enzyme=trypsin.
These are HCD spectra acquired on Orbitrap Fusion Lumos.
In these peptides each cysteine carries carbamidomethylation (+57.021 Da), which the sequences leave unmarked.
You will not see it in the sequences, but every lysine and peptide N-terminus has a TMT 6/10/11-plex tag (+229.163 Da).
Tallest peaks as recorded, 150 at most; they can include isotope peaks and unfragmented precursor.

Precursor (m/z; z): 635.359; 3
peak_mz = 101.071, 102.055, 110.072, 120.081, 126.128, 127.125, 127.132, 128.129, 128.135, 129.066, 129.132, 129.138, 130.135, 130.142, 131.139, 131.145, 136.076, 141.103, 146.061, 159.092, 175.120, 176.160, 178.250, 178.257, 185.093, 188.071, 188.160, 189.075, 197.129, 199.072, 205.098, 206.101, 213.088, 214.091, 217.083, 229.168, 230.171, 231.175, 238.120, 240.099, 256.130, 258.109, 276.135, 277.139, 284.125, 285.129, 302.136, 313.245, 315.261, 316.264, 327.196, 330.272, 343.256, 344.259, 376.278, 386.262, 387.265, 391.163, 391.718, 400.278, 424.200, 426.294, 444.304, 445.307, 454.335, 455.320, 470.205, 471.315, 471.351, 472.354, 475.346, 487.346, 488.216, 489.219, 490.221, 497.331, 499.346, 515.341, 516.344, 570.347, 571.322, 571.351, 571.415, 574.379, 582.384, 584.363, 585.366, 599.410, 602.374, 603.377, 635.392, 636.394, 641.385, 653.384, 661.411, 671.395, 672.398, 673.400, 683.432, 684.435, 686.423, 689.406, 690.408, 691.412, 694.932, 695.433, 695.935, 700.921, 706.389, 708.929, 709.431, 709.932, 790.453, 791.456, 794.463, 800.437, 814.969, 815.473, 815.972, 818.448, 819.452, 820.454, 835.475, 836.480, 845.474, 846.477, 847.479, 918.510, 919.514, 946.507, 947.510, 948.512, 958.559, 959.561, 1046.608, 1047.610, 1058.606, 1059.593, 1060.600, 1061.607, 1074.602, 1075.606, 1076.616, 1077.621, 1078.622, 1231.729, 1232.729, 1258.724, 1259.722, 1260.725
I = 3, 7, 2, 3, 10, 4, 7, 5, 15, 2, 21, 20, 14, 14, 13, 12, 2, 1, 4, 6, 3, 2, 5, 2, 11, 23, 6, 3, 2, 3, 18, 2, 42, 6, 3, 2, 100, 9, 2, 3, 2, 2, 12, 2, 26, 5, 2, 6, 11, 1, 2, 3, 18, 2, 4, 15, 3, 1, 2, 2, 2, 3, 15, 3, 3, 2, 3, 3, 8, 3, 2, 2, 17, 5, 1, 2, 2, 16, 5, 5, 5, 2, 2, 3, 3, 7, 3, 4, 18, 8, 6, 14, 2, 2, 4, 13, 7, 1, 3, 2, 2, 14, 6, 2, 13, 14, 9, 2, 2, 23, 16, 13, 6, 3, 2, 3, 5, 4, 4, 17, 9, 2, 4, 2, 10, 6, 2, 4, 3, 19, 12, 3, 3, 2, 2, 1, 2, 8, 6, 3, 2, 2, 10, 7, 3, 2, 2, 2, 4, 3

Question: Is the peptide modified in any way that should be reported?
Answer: None.

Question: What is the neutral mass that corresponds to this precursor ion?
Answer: (m/z − 1.00728) × 3 = 1903.055 Da.

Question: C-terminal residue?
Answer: Tryptophan, i.e. W.

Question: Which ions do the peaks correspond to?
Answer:
- 205.098: y1 +W
- 276.135: y2 +A
- 391.163: y3 +D
- 488.216: y4 +P
- 845.474: y5 +K
- 958.559: y6 +L
- 343.256: b1 +I
- 444.304: b2 +T
- 515.341: b3 +A
- 602.374: b4 +S
- 689.406: b5 +S
- 818.448: b6 +E
- 946.507: b7 +Q
- 1059.593: b8 +L
- 708.929: b9^2 +K
- 814.969: b11^2 +PD
- 470.205: y4-H2O
- 426.294: b2-H2O
- 497.331: b3-H2O
- 584.363: b4-H2O
- 671.395: b5-H2O
- 800.437: b6-H2O
- 315.261: a1
- 487.346: a3
- 574.379: a4
- 661.411: a5
- 790.453: a6
- 918.510: a7
- 284.125: PDA internal
- 570.347: KPD internal
- 599.410: QLK internal
- 641.385: KPDA internal
- 683.432: LKPD internal
- 101.071: Q immonium
- 102.055: E immonium
- 159.092: W immonium
- 230.171: whole tag
- 126.128: tag reporter
- 127.125: tag reporter
- 127.132: tag reporter
- 128.129: tag reporter
- 128.135: tag reporter
- 129.132: tag reporter
- 129.138: tag reporter
- 130.135: tag reporter
- 130.142: tag reporter
- 131.139: tag reporter
- 131.145: tag reporter
- 206.101: y1+i
- 231.175: whole tag+i
- 277.139: y2+i
- 285.129: PDA internal+i
- 316.264: a1+i
- 344.259: b1+i
- 445.307: b2+i
- 489.219: y4+i
- 490.221: y4+2i
- 516.344: b3+i
- 571.351: KPD internal+i
- 585.366: b4-H2O+i
- 603.377: b4+i
- 672.398: b5-H2O+i
- 673.400: b5-H2O+2i
- 684.435: LKPD internal+i
- 690.408: b5+i
- 691.412: b5+2i
- 709.431: b9^2+i
- 709.932: b9^2+2i
- 791.456: a6+i
- 815.473: b11^2+i
- 815.972: b11^2+2i
- 819.452: b6+i
- 820.454: b6+2i
- 846.477: y5+i
- 847.479: y5+2i
- 919.514: a7+i
- 947.510: b7+i
- 948.512: b7+2i
- 959.561: y6+i
- 1060.600: b8+i
- 1061.607: b8+2i

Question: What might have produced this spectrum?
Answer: ITASSEQLKPDAW (confidence 0.99)

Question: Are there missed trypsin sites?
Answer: Zero missed sites.

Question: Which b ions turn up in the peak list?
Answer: b1, b2, b3, b4, b5, b6, b7, b8, b9 and b11.

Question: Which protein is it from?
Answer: Rhodanese domain protein (Dhaf_1513, B8FP40), residues 181 to 193.

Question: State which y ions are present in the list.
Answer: y1, y2, y3, y4, y5 and y6.